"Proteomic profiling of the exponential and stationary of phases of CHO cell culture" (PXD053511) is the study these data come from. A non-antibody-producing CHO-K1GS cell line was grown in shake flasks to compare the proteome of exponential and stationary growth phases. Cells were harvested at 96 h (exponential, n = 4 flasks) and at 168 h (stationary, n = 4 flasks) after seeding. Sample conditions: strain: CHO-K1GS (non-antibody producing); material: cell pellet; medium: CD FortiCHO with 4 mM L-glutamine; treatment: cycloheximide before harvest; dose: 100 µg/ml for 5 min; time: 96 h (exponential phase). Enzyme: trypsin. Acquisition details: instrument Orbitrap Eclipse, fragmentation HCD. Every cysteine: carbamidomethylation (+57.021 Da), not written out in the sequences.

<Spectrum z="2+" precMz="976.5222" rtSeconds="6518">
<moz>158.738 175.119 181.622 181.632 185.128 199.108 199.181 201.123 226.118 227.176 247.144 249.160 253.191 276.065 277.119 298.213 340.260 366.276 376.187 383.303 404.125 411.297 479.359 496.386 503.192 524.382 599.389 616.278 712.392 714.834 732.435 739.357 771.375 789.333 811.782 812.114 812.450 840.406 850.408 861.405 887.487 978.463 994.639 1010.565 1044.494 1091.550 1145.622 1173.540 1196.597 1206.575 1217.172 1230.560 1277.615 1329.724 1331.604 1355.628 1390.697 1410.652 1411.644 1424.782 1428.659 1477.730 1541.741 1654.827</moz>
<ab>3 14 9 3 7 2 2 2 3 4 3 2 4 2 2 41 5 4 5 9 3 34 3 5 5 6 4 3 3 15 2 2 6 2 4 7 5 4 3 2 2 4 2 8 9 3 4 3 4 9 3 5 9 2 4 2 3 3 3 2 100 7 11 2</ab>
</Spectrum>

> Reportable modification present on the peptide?
No.

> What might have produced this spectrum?
ALLLLPTGEGFTFSGICR, 99%

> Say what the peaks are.
175.12 → y1+
185.13 → b2+
199.11 → internal PT
199.18 → internal LL-CO
227.18 → internal LL
298.21 → b3+
340.26 → internal LLL
383.30 → a4+
411.30 → b4+
496.39 → a5+
524.38 → b5+
714.83 → y13++
739.36 → y6+
771.38 → y14++
840.41 → y7+
1044.49 → y9+
1173.54 → y10+
1230.56 → y11+
1331.60 → y12+
1410.65 → y13-H2O+
1411.64 → y13-NH3+
1428.66 → y13+
1541.74 → y14+
1654.83 → y15+